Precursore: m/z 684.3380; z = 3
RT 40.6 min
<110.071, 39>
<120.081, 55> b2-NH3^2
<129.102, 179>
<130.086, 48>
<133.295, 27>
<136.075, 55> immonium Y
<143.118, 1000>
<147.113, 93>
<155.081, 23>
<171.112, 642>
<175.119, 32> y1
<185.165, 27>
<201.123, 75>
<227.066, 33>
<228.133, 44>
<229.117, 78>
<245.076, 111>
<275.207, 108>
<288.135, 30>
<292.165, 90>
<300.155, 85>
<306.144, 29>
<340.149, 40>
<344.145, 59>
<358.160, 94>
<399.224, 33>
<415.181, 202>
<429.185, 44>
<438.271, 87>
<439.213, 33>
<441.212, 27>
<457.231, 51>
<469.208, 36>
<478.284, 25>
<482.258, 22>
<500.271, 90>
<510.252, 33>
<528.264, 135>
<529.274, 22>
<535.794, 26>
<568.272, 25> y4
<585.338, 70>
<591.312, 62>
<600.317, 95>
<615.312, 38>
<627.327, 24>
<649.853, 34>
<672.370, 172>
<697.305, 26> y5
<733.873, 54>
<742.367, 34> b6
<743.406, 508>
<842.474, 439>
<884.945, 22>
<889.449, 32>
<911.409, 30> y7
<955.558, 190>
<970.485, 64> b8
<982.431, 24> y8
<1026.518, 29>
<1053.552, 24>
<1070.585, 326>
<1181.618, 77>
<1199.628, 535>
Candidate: RVDLEELDVADVEYETR
Assignment confidence: fair, 70%
Lower-ranked matches: none

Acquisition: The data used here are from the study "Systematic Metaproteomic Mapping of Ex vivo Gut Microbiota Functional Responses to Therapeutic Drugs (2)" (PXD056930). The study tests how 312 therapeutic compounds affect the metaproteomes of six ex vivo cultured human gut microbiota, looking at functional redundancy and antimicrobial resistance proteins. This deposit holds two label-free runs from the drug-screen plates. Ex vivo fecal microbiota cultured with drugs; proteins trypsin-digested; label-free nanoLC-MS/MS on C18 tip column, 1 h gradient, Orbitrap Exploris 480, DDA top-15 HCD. Conditions of this sample: organism: human gut metagenome; material: feces (ex vivo cultured gut microbiota). Proteolytic enzyme: trypsin. The fragmentation method was HCD, and the measurements were made on Orbitrap Exploris 480.